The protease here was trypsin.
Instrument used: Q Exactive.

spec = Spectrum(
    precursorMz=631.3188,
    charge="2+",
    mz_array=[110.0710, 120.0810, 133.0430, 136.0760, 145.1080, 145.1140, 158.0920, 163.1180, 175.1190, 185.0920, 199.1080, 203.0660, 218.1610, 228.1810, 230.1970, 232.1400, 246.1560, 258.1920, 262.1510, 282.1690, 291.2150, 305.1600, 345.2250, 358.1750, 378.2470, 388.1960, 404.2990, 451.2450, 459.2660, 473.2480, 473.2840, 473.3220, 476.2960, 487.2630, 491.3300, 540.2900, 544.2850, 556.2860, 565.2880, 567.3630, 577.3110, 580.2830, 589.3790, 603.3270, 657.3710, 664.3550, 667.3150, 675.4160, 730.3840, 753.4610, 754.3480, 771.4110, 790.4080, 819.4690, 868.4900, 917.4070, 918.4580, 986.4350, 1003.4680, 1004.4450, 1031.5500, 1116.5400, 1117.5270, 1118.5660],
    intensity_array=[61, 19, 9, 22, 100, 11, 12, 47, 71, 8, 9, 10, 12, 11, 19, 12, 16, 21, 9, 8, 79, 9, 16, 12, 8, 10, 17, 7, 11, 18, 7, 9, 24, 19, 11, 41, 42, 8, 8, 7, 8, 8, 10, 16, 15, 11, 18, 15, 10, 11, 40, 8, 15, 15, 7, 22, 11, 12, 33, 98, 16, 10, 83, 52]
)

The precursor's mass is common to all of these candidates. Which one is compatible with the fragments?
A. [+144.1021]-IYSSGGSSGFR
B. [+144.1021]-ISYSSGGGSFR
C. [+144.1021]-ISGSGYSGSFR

B
b and y ions matched in the spectrum: 5 for A, 8 for B and 5 for C.

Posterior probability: 99%
Annotated peaks:
120.0810  F immonium
136.0760  Y immonium
145.1080  tag ion
158.0920  y1-NH3
175.1190  y1
230.1970  a1
258.1920  b1
305.1600  y2-NH3
345.2250  b2
577.3110  b4-H2O
580.2830  y6
667.3150  y7
754.3480  y8
917.4070  y9
986.4350  y10-H2O
1004.4450  y10